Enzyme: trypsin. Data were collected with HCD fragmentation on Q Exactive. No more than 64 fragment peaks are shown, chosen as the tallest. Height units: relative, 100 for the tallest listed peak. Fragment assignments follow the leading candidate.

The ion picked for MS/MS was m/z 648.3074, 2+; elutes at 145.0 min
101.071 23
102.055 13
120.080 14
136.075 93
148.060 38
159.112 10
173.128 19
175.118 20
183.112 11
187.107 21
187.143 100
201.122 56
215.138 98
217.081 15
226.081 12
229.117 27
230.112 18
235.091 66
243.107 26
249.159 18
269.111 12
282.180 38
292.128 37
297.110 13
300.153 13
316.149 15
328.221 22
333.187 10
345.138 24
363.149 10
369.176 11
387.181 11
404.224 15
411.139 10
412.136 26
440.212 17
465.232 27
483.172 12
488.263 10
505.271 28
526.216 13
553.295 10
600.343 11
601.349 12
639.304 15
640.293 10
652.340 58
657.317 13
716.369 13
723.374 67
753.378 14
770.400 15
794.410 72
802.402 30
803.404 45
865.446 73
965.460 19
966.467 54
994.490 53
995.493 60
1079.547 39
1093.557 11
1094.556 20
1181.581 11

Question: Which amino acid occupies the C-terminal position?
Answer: Glutamate, i.e. E.

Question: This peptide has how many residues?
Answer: Its length is 11 residues.

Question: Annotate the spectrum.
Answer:
148.06,y(1)
235.09,y(2)
363.15,y(3)
526.22,y(4)
243.11,b(2)
657.32,b(6)
770.40,b(7)
217.08,y(2)-H2O
345.14,y(3)-H2O
226.08,b(2)-NH3
640.29,b(6)-NH3
753.38,b(7)-NH3
328.22,int. TLI
101.07,imm Q
102.06,imm E
136.08,imm Y

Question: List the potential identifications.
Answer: NQAETLIYQSE (prob. 99%)